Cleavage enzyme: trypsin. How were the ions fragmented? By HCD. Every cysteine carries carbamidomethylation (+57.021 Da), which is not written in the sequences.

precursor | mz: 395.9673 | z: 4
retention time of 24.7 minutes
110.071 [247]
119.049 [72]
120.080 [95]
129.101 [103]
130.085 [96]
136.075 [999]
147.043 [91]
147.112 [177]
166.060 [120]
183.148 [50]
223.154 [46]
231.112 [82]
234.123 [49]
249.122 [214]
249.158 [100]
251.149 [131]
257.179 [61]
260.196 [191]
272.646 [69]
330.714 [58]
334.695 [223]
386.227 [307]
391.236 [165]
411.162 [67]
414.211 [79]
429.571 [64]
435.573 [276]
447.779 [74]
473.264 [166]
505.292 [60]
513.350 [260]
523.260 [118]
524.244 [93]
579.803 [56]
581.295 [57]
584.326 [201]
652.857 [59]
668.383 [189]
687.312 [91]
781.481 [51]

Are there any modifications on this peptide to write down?
No modification to report.

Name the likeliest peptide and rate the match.
YIHSADIIHRDLK (0.99)

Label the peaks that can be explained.
* 147.112 = y(1)
* 260.196 = y(2)
* 668.383 = y(5)
* 334.695 = y(5)++
* 391.236 = y(6)++
* 447.779 = y(7)++
* 505.292 = y(8)++
* 584.326 = y(10)++
* 652.857 = y(11)++
* 435.573 = y(11)+++
* 473.264 = y(12)+++
* 414.211 = b(3)
* 687.312 = b(6)
* 129.101 = y(1)-H2O
* 130.085 = y(1)-NH3
* 249.158 = a(2)
* 223.154 = int IH-CO
* 251.149 = int IH
* 411.162 = int HSAD
* 110.071 = imm H
* 136.075 = imm Y

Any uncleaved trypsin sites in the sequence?
1 in total, after R10.

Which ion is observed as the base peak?
The ion imm Y gives the peak at m/z 136.075; it corresponds to the immonium ion of tyrosine.